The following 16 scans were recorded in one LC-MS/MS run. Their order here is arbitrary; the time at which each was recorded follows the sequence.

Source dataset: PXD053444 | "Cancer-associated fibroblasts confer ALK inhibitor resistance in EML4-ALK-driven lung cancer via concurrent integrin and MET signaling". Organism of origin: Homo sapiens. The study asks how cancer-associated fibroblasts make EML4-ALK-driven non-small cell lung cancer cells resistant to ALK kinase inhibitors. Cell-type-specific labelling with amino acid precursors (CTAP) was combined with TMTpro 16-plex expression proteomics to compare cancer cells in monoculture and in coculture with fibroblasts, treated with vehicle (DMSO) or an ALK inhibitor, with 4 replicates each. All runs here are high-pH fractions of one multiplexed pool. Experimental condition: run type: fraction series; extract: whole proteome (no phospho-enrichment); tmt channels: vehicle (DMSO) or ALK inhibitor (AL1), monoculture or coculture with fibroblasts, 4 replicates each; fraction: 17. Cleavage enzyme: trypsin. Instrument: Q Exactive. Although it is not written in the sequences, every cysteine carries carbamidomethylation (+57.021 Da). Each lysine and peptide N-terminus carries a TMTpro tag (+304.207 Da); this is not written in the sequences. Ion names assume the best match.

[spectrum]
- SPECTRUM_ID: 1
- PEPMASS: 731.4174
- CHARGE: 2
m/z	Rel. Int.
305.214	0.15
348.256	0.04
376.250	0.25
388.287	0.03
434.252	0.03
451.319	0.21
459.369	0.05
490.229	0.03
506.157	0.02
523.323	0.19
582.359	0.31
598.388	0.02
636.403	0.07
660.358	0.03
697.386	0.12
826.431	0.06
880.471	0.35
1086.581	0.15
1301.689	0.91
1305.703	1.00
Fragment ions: 451.319 is y1 +K, 582.359 is y2 +M, 697.386 is y3 +D, 826.431 is y4 +E, 1086.581 is y6 +FL, 376.250 is b1 +A, 523.323 is b2 +F, 636.403 is b3 +L, 880.471 is b5 +ED, 348.256 is a1, 305.214 is tag ion
What it could be:
- AFLEDMK - 99%
Retention time: 59.0 min

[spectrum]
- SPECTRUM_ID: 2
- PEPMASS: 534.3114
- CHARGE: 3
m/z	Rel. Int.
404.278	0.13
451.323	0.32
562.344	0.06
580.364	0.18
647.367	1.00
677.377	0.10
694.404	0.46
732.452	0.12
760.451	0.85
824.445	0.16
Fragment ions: 451.323 is y1 +K, 580.364 is y2 +E, 694.404 is y3 +N, 404.278 is b1 +V, 647.367 is b3 +EN, 760.451 is b4 +L, 562.344 is y2-H2O, 677.377 is y3-NH3, 824.445 is y4-NH3, 732.452 is a4
What it could be:
- VENLFNEK - 99%
Retention time: 58.5 min

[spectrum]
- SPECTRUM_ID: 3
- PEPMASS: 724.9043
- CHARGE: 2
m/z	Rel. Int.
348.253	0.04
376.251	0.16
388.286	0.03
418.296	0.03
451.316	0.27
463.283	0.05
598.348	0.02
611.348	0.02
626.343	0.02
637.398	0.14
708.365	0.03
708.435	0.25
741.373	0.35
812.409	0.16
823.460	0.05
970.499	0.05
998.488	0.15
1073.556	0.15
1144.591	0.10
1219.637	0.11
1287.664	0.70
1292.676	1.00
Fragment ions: 451.316 is y1 +K, 637.398 is y2 +W, 708.435 is y3 +A, 823.460 is y4 +D, 1073.556 is y6 +SY, 376.251 is b1 +A, 463.283 is b2 +S, 626.343 is b3 +Y, 741.373 is b4 +D, 812.409 is b5 +A, 998.488 is b6 +W, 348.253 is a1, 598.348 is a3, 970.499 is a6
What it could be:
- ASYDAWK - 99%
Retention time: 49.1 min

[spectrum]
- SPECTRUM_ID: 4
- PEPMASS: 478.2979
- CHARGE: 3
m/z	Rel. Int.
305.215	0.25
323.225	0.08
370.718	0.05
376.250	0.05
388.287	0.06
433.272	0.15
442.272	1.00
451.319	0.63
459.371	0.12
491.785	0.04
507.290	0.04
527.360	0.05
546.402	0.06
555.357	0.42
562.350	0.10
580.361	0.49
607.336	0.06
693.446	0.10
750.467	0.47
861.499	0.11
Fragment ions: 451.319 is y1 +K, 580.361 is y2 +E, 693.446 is y3 +L, 750.467 is y4 +G, 442.272 is b1 +H, 555.357 is b2 +I, 370.718 is b4²⁺ +QG, 491.785 is b6²⁺ +LE, 562.350 is y2-H2O, 861.499 is y5-NH3, 527.360 is a2, 305.215 is tag ion
What it could be:
- HIQGLEK - 99%
Retention time: 37.4 min

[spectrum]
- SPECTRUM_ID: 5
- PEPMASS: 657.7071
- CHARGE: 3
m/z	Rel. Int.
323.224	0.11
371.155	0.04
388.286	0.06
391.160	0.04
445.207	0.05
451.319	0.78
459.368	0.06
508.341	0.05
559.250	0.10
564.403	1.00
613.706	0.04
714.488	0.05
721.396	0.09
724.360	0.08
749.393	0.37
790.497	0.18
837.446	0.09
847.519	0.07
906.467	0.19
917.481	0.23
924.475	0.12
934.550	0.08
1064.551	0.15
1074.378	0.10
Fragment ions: 451.319 is y1 +K, 564.403 is y2 +L, 790.497 is y4 +PE, 847.519 is y5 +G, 934.550 is y6 +S, 724.360 is b4, 837.446 is b5 +L, 924.475 is b6 +S, 906.467 is b6-H2O, 371.155 is int SGPE
What it could be:
- ACSTLSLSGPELK - 99%
Retention time: 56.4 min

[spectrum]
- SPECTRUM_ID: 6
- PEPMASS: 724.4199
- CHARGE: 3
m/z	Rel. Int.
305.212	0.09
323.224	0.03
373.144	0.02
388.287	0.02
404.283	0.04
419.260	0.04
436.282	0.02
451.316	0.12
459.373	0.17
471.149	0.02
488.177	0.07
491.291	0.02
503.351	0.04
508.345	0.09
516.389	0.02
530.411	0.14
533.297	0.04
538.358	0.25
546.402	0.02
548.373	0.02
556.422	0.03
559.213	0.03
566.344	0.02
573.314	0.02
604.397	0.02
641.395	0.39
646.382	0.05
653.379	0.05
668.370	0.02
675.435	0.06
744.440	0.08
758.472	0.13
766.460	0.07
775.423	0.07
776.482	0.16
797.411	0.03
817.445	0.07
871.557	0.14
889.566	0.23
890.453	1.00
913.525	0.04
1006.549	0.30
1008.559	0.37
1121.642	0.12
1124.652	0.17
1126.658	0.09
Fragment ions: 451.316 is y1 +K, 538.358 is y2 +S, 653.379 is y3 +D, 766.460 is y4 +L, 913.525 is y5 +F, 641.395 is y8²⁺ +VRL, 419.260 is b1 +N, 533.297 is b2 +N, 646.382 is b3 +I, 775.423 is b4 +E, 890.453 is b5 +D, 573.314 is b7²⁺ +VR, 817.445 is b11²⁺, 305.212 is tag ion
What it could be:
- NNIEDVRLFLDSK - 90%
Retention time: 63.8 min

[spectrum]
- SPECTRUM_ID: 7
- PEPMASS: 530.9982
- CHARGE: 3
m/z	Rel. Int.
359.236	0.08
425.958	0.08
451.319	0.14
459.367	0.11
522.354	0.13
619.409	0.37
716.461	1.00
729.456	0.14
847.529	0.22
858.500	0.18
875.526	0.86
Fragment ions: 451.319 is y1 +K, 522.354 is y2 +A, 619.409 is y3 +P, 716.461 is y4 +P, 875.526 is b5, 729.456 is b4-NH3, 858.500 is b5-NH3, 847.529 is a5
What it could be:
- RTLAEPPAK - 99%
Retention time: 34.3 min

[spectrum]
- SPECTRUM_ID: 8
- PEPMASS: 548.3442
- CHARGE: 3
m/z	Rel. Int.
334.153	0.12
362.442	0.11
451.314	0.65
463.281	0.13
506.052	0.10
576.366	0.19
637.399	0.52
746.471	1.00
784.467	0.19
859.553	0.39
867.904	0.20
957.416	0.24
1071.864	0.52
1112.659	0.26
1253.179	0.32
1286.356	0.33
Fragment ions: 451.314 is y1 +K, 637.399 is y2 +W, 784.467 is y3 +F, 463.281 is b2 +TG, 576.366 is b3 +L, 746.471 is b5 +LG, 859.553 is b6 +I, 334.153 is int FW
What it could be:
- TGLLGIFWK - 99%
Retention time: 80.1 min

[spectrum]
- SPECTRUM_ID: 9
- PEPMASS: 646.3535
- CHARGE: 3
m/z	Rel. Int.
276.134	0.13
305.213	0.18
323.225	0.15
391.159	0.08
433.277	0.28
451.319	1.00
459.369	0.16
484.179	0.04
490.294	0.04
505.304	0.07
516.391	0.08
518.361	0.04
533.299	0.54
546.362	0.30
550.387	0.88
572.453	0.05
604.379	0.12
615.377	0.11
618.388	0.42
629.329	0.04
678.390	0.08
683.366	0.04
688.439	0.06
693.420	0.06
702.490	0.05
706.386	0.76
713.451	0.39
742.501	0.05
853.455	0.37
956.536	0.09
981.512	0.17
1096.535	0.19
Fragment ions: 451.319 is y1 +K, 550.387 is y2 +V, 713.451 is y3 +Y, 956.536 is y5 +DQ, 706.386 is b3 +QLC, 853.455 is b4 +F, 981.512 is b5 +Q, 1096.535 is b6 +D, 518.361 is a2, 678.390 is a3, 276.134 is int FQ, 391.159 is int FQD, 305.213 is tag ion
What it could be:
- QLCFQDQYVK - 99%
Retention time: 55.1 min

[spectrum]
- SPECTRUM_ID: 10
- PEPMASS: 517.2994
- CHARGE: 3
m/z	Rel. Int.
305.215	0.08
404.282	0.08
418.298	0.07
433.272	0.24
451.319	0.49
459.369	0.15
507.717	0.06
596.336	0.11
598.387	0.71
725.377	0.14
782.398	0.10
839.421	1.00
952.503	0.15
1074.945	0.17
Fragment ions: 451.319 is y1 +K, 598.387 is y2 +F, 433.272 is b1 +Q, 596.336 is b2 +Y, 725.377 is b3 +E, 782.398 is b4 +G, 839.421 is b5 +G, 952.503 is b6 +I, 305.215 is tag ion
What it could be:
- QYEGGIFK - 99%
Retention time: 51.6 min

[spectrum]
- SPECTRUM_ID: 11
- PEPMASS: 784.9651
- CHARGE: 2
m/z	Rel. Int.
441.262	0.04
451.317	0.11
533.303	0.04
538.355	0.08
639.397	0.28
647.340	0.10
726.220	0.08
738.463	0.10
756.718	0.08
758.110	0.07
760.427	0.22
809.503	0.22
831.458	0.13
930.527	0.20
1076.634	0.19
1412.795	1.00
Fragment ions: 451.317 is y1 +K, 538.355 is y2 +S, 639.397 is y3 +T, 738.463 is y4 +V, 809.503 is y5 +A, 533.303 is b2 +NN, 647.340 is b3 +N, 760.427 is b4 +L, 831.458 is b5 +A, 930.527 is b6 +V
What it could be:
- NNNLAVTSK - 99%
Retention time: 39.1 min

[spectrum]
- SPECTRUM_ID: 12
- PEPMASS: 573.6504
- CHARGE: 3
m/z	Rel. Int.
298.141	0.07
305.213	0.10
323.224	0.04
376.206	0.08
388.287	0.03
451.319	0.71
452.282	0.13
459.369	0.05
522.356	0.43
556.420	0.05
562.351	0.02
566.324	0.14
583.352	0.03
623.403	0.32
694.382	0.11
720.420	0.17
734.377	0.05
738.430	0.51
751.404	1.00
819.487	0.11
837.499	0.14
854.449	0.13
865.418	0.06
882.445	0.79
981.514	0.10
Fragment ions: 451.319 is y1 +K, 522.356 is y2 +A, 623.403 is y3 +T, 738.430 is y4 +D, 837.499 is y5 +V, 452.282 is b1 +F, 566.324 is b2 +N, 694.382 is b3 +Q, 751.404 is b4 +G, 882.445 is b5 +M, 981.514 is b6 +V, 720.420 is y4-H2O, 819.487 is y5-H2O, 734.377 is b4-NH3, 865.418 is b5-NH3, 854.449 is a5, 305.213 is tag ion
What it could be:
- FNQGMVDTAK - 99%
Retention time: 49.1 min

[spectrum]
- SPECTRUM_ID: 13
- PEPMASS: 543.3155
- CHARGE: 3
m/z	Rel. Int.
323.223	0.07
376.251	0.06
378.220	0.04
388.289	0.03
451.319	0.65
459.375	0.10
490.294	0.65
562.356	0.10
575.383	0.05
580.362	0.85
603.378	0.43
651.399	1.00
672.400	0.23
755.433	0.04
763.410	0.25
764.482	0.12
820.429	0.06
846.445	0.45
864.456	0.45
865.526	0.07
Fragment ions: 451.319 is y1 +K, 580.362 is y2 +E, 651.399 is y3 +A, 764.482 is y4 +L, 865.526 is y5 +T, 376.251 is b1 +A, 490.294 is b2 +N, 603.378 is b3 +L, 763.410 is b4 +C, 864.456 is b5 +T, 562.356 is y2-H2O, 846.445 is b5-H2O, 575.383 is a3
What it could be:
- ANLCTLAEK - 99%
Retention time: 50.7 min

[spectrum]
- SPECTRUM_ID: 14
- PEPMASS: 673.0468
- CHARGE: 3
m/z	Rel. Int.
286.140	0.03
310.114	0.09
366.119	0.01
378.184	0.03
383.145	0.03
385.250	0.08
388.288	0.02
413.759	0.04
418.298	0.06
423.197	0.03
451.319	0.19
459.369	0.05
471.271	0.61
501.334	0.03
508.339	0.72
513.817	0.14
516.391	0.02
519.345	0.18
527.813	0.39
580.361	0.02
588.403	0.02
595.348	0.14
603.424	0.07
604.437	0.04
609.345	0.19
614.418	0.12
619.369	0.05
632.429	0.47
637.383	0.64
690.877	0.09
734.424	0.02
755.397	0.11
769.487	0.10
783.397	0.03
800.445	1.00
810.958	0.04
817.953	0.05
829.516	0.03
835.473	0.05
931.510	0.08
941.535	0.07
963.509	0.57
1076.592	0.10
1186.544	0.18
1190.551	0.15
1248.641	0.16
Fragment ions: 451.319 is y1 +K, 508.339 is y2 +G, 637.383 is y3 +E, 800.445 is y4 +Y, 963.509 is y5 +Y, 1076.592 is y6 +L, 1248.641 is y8 +GD, 418.298 is b1 +L, 519.345 is b2 +T, 632.429 is b3 +I, 769.487 is b4 +H, 385.250 is b4²⁺, 413.759 is b5²⁺ +G, 941.535 is b6 +D, 471.271 is b6²⁺, 527.813 is b7²⁺ +L, 609.345 is b8²⁺ +Y, 690.877 is b9²⁺ +Y, 755.397 is b10²⁺ +E, 619.369 is y3-H2O, 501.334 is b2-H2O, 614.418 is b3-H2O, 604.437 is a3, 286.140 is int GDL, 310.114 is int HGD, 423.197 is int IHGD
What it could be:
- LTIHGDLYYEGK - 99%
Retention time: 52.6 min

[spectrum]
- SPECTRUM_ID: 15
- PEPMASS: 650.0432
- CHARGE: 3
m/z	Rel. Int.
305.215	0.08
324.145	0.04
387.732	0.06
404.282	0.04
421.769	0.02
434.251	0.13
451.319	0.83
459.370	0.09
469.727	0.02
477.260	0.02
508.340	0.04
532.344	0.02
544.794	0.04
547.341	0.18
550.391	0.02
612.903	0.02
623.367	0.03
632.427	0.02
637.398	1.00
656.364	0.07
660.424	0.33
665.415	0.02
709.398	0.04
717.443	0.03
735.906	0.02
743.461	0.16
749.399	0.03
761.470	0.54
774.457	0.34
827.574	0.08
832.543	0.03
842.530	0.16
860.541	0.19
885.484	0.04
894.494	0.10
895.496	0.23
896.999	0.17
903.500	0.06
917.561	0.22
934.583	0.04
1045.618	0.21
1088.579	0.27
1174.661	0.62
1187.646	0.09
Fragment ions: 451.319 is y1 +K, 637.398 is y2 +W, 774.457 is y3 +H, 387.732 is y3²⁺, 903.500 is y4 +E, 1088.579 is y6 +GQ, 544.794 is y6²⁺, 1187.646 is y7 +V, 434.251 is b1 +E, 547.341 is b2 +L, 660.424 is b3 +L, 761.470 is b4 +T, 860.541 is b5 +V, 917.561 is b6 +G, 1045.618 is b7 +Q, 1174.661 is b8 +E, 656.364 is b9²⁺ +H, 749.399 is b10²⁺ +W, 885.484 is y4-H2O, 743.461 is b4-H2O, 842.530 is b5-H2O, 632.427 is a3, 832.543 is a5, 324.145 is int HW, 305.215 is tag ion
What it could be:
- ELLTVGQEHWK - 99%
Retention time: 54.4 min

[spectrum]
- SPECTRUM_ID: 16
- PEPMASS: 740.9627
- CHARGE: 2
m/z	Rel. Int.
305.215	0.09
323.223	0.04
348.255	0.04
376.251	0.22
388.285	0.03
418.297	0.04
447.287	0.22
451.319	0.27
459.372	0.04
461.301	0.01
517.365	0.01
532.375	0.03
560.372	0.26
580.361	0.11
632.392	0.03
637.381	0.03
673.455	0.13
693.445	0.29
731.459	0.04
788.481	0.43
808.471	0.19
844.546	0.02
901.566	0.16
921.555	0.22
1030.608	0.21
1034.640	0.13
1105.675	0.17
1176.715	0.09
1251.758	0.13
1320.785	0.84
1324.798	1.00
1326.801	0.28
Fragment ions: 451.319 is y1 +K, 580.361 is y2 +E, 693.445 is y3 +L, 808.471 is y4 +D, 921.555 is y5 +L, 1034.640 is y6 +I, 1105.675 is y7 +A, 376.251 is b1 +A, 447.287 is b2 +A, 560.372 is b3 +I, 673.455 is b4 +L, 788.481 is b5 +D, 901.566 is b6 +L, 1030.608 is b7 +E, 348.255 is a1, 532.375 is a3, 305.215 is tag ion
What it could be:
- AAILDLEK - 99%
Probably mixed in: IVDVIGEK [z=2] - 517.365 is b2, 632.392 is b3, 637.381 is y3, 731.459 is b4, 844.546 is b5
Retention time: 59.8 min